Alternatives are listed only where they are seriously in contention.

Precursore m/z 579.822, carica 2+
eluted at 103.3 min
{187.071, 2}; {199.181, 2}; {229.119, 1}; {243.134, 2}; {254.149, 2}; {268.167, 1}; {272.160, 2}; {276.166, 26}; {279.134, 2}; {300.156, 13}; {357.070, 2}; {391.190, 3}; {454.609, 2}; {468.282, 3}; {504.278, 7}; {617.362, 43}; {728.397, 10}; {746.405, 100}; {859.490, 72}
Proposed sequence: ADLLELIDTR [very high, 99%]
PTMs: none | Share of listed intensity explained: 96% | Cleavages seen: 7 of 9 | Cleavage: one end was not made by the enzyme
Explained peaks: 276.166 -> y2 | 391.190 -> y3 | 504.278 -> y4 | 617.362 -> y5 | 746.405 -> y6 | 859.490 -> y7 | 187.071 -> b2 | 300.156 -> b3 | 728.397 -> y6-H2O | 272.160 -> a3 | 229.119 -> int(DL) | 243.134 -> int(LE)

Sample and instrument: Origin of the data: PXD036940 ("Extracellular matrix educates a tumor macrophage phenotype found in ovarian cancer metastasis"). Biological source: Homo sapiens. Experimental condition: clinical group: ovarian cancer metastasis; extract: ECM enrichment, urea solubilization, trypsin digest. Protease: trypsin. Instrument for these spectra: Q Exactive.